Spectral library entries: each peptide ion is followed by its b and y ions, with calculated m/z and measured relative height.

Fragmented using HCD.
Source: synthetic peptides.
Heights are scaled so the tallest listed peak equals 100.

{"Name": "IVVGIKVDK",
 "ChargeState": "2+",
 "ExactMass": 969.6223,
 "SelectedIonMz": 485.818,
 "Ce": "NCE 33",
 "x": [147.113, 213.160, 262.140, 312.228, 330.208, 361.208, 369.250, 379.742, 429.276, 489.303, 602.387, 659.409, 758.477, 824.524, 857.545],
 "intensity": [7, 41, 5, 1, 2, 8, 4, 25, 10, 9, 4, 48, 100, 2, 17],
 "label": ["y1", "b2", "y2", "b3", "y6^2+", "y3", "b4", "y7^2+", "y8^2+", "y4", "y5", "y6", "y7", "b8", "y8"]}

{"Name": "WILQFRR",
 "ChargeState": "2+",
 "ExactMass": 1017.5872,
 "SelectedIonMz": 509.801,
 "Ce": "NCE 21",
 "x": [175.119, 300.171, 360.219, 413.255, 416.761, 478.288, 719.431, 844.483],
 "intensity": [100, 52, 34, 18, 21, 22, 50, 75],
 "label": ["y1", "b2", "y5^2+", "b3", "y6^2+", "y3", "y5", "b6"]}

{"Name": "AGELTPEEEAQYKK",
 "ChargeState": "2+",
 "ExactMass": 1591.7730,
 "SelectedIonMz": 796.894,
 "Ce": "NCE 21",
 "x": [129.066, 147.113, 258.108, 275.208, 371.193, 438.271, 472.240, 561.277, 566.330, 611.801, 637.367, 668.343, 698.336, 732.864, 761.375, 766.409, 827.378, 895.452, 956.421, 1024.495, 1121.547, 1155.516, 1222.595, 1318.580, 1335.679, 1446.675],
 "intensity": [1, 3, 14, 3, 11, 4, 39, 11, 1, 15, 5, 14, 2, 6, 3, 3, 2, 4, 2, 2, 100, 2, 19, 3, 2, 2],
 "label": ["b2", "y1", "b3", "y2", "b4", "y3", "b5", "y9^2+", "y4", "y10^2+", "y5", "y11^2+", "b7", "y12^2+", "y13^2+", "y6", "b8", "y7", "b9", "y8", "y9", "b11", "y10", "b12", "y11", "b13"]}